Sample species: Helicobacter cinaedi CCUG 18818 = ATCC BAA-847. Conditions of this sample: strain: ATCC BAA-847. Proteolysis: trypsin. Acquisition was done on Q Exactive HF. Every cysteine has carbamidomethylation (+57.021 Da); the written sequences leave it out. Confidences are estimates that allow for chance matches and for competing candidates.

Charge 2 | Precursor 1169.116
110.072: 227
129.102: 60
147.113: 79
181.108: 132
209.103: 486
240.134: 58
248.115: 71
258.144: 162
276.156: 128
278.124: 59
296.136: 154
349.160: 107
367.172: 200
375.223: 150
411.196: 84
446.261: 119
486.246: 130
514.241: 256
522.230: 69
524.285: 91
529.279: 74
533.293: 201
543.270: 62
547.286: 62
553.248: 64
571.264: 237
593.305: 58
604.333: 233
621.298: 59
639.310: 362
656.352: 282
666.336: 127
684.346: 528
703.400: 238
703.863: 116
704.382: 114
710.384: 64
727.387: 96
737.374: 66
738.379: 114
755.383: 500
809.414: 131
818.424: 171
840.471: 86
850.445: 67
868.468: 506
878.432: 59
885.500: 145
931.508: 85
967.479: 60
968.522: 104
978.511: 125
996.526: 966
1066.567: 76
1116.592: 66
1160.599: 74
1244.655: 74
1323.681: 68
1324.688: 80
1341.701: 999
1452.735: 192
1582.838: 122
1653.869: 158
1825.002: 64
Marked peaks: 147.113 (y1); 276.156 (y2); 375.223 (y3); 446.261 (y4); 533.293 (y5); 604.333 (y6); 703.400 (y7); 818.424 (y8); 931.508 (y9); 1116.592 (y11); 1244.655 (y13); 1341.701 (y14); 1582.838 (y16); 1653.869 (y17); 209.103 (b2); 296.136 (b3); 367.172 (b4); 514.241 (b5); 571.264 (b6); 684.346 (b7); 755.383 (b8); 868.468 (b9); 996.526 (b10); 703.863 (b15++); 129.102 (y1-H2O); 258.144 (y2-H2O); 1323.681 (y14-H2O); 1452.735 (y15-NH3); 278.124 (b3-H2O); 349.160 (b4-H2O); 553.248 (b6-H2O); 666.336 (b7-H2O); 737.374 (b8-H2O); 978.511 (b10-H2O); 181.108 (a2); 486.246 (a5); 543.270 (a6); 656.352 (a7); 727.387 (a8); 840.471 (a9); 1160.599 (p-NH3++); 411.196 (internal PGANA); 524.285 (internal PGANAL); 110.072 (immonium H); 1324.688 (y14-H2O M+1)
Putative peptide: HASAFGIALQPGANALDVASAVEK 99%
Elemental formula: C103H165N29O33; Calculated mass: 2336.2125 Da; Share of listed intensity explained: 83%; Bond coverage: 20 of 23; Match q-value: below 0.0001; Precursor neutral mass: 2336.217 Da